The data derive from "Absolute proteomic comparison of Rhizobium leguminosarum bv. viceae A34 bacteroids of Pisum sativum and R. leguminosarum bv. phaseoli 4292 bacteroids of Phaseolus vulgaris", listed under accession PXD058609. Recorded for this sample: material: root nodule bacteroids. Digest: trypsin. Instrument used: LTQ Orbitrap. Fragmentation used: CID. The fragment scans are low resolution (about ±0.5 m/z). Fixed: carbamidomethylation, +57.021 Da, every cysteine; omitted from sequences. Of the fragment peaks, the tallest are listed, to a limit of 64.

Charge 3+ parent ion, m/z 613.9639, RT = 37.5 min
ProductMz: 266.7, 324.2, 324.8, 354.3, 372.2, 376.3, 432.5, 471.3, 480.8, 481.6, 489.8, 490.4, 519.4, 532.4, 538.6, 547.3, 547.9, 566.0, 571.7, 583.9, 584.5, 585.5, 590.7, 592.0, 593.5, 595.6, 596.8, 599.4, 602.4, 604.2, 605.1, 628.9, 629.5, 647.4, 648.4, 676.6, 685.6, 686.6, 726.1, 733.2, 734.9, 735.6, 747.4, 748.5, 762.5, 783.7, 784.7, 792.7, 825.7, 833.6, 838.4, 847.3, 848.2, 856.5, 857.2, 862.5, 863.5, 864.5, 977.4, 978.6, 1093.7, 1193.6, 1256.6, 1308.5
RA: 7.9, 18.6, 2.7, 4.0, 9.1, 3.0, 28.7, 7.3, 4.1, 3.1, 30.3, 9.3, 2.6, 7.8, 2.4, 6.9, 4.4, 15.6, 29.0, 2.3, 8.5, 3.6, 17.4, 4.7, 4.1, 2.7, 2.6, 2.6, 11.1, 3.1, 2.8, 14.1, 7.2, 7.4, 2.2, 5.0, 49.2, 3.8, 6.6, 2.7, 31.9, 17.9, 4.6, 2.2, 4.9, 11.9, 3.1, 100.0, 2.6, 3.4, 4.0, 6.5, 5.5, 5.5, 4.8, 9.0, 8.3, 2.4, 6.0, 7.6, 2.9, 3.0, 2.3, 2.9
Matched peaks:
376.3: y4
532.4: y5
266.7: y5(2+)
647.4: y6
324.2: y6(2+)
762.5: y7
432.5: y8(2+)
978.6: y9
1093.7: y10
547.3: y10(2+)
1256.6: y11
628.9: y11(2+)
685.6: y12(2+)
734.9: y13(2+)
792.7: y14(2+)
856.5: y15(2+)
571.7: y15(3+)
590.7: y16(3+)
372.2: b4
471.3: b5
862.5: b8
1193.6: b11
783.7: y14-H2O(2+)
354.3: b4-H2O
584.5: b6 or y16-H2O(3+)
648.4: y6 iso1
Rank 1: AGKDVLYDDTDDRAGTK
Confidence in the match: 99%
Alternative assignments: nothing close
Modifications: none
Molecular formula: C76H122N22O31
Calculated monoisotopic mass: 1838.8646 Da
Error: +2.8 ppm
Bond coverage: 13 of 16
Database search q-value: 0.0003
Source protein: Proline--tRNA ligase (proS, B5ZYN2)
Organism: Rhizobium leguminosarum
Observed mass: 1838.870 Da
Order not shown by the fragments: A14-K17